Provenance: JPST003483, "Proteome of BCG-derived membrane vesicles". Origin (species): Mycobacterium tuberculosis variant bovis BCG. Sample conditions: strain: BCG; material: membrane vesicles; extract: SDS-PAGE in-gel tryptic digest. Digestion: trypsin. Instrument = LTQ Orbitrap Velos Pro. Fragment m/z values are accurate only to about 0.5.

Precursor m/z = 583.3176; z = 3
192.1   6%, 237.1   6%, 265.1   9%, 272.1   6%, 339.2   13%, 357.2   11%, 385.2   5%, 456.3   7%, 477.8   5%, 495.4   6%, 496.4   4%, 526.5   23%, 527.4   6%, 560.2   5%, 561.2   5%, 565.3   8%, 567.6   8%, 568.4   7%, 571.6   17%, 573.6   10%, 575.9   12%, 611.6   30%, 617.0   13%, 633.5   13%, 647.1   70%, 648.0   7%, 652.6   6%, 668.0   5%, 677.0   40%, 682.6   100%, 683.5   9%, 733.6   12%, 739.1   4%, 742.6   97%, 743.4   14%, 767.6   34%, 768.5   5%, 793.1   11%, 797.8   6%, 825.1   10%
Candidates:
1) VDGLAAAVNVH(cam)ATPTVR 60%
What each peak is:
272.1: b(3)
357.2: y(3)-H2O or a(4)
385.2: b(4)
456.3: b(5)
526.5: y(9)++
573.6: y(5)
575.9: y(10)++
611.6: y(11)++
647.1: y(12)++
682.6: y(13)++
739.1: y(14)++
767.6: y(15)++
825.1: y(16)++